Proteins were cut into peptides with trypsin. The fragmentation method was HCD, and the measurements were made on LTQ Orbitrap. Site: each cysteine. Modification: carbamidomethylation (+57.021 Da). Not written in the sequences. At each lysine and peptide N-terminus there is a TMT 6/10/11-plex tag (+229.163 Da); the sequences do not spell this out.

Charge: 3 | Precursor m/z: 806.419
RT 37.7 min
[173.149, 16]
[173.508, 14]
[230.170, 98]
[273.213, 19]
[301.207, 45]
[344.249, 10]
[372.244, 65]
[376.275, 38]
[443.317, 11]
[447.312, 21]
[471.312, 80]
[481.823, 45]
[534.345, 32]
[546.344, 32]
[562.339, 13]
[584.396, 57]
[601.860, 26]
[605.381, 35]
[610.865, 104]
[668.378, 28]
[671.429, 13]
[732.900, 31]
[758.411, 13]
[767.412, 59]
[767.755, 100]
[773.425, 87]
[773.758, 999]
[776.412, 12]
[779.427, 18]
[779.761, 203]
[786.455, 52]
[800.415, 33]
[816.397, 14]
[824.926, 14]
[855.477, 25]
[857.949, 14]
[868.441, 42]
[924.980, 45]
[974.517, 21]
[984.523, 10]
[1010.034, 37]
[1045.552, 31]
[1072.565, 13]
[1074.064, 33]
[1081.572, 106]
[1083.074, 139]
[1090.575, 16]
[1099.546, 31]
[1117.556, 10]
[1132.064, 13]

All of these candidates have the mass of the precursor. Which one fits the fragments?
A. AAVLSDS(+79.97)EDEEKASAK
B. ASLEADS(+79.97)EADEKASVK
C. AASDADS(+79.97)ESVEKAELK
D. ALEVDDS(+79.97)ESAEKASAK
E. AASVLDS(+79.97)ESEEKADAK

Answer: A
b and y ions matched in the spectrum: 16 for A, 2 for B, 3 for C, 7 for D and 10 for E.

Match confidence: 0.99
Fragment annotation: 376.28 -> y1 | 447.31 -> y2 | 534.35 -> y3 | 605.38 -> y4 | 481.82 -> y5^2 | 546.34 -> y6^2 | 610.87 -> y7^2 | 668.38 -> y8^2 | 732.90 -> y9^2 | 816.40 -> y10^2 | 301.21 -> b1 | 372.24 -> b2 | 471.31 -> b3 | 584.40 -> b4 | 671.43 -> b5 | 786.46 -> b6 | 601.86 -> y7-H2O^2 | 767.41 -> y10-H3PO4^2 | 824.93 -> y11-H3PO4^2 | 868.44 -> y12-H3PO4^2 | 924.98 -> y13-H3PO4^2 | 974.52 -> y14-H3PO4^2 | 1010.03 -> y15-H3PO4^2 | 855.48 -> b7-H3PO4 | 984.52 -> b8-H3PO4 | 1099.55 -> b9-H3PO4 | 857.95 -> b12-H3PO4^2 | 273.21 -> a1 | 344.25 -> a2 | 443.32 -> a3 | 773.76 -> precursor-H3PO4^3 | 800.42 -> precursor-H2O^3 | 230.17 -> cleaved tag